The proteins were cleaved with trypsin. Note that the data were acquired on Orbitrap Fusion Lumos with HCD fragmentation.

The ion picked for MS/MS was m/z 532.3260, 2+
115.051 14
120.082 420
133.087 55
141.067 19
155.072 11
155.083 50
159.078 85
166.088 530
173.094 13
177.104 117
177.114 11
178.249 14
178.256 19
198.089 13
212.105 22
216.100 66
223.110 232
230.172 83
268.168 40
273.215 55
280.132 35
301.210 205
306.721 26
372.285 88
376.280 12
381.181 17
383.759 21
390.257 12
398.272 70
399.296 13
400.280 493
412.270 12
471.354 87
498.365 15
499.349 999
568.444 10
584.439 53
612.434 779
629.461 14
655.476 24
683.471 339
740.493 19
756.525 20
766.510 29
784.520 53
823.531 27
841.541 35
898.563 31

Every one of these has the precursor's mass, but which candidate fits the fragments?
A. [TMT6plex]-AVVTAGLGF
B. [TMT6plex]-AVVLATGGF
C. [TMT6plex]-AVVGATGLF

B, i.e. [TMT6plex]-AVVLATGGF.

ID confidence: very strong
Fragment matches:
b3: 499.349
b4: 612.434
y1: 166.088
b2: 400.280
imm(F): 120.082
b5: 683.471
y2: 223.110
b1: 301.210
a2: 372.285
a3: 471.354
int(TG): 159.078
tag ion: 230.172
int(TGG): 216.100
a1: 273.215
a4: 584.439
b6: 784.520
int(AT-H2O): 155.083
y3: 280.132
b7: 841.541
b8: 898.563
b6-H2O: 766.510
b7-H2O: 823.531
a5: 655.476
a6: 756.525
int(TG-H2O): 141.067
y4: 381.181
int(GG): 115.051
int(AT): 173.094
int(TGG-H2O): 198.089